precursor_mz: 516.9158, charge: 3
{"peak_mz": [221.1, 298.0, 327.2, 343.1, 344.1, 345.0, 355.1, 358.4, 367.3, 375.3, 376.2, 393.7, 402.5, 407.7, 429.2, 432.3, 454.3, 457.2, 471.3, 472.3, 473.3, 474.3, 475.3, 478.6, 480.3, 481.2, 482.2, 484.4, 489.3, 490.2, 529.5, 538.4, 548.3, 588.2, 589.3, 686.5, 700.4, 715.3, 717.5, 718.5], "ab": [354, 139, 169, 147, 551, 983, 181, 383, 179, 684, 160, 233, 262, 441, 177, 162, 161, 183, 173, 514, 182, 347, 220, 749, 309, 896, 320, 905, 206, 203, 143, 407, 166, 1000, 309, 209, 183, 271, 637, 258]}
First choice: RHNS(+79.97)ASVENVSLR (uncertain) or RHNSAS(+79.97)VENVSLR (uncertain)
The peaks do not settle the modification site.
From protein: Insulin receptor substrate 2 (IRS2, Q9Y4H2)
Location: 1171-1183
Taxon: Homo sapiens
Ion assignments (top candidate): 588.2 -> y5 or b10++, 484.4 -> precursor-H3PO4+++, 481.2 -> b8++, 375.3 -> y3, 717.5 -> y6, 538.4 -> b9++, 474.3 -> y4, 715.3 -> b6-H2O, 718.5 -> y6 iso1, 489.3 -> b9-H3PO4++, 367.3 -> b6++, 548.3 -> b5-H3PO4, 432.3 -> b8-H3PO4++, 376.2 -> y3 iso1

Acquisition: This sample is of Homo sapiens origin. Recorded for this sample: strain: HEK293 SHP2 knockout; material: cells; genotype: SHP2 C459S/D425A substrate-trapping mutant; treatment: EGF; extract: SHP2 substrate-trap immunoprecipitation, PolyMAC phosphopeptide enrichment. Peptides were produced with trypsin as the protease. MS/MS on LTQ Orbitrap Velos, fragmentation by CID. Fragments were measured at unit resolution, so match them within 0.5 m/z.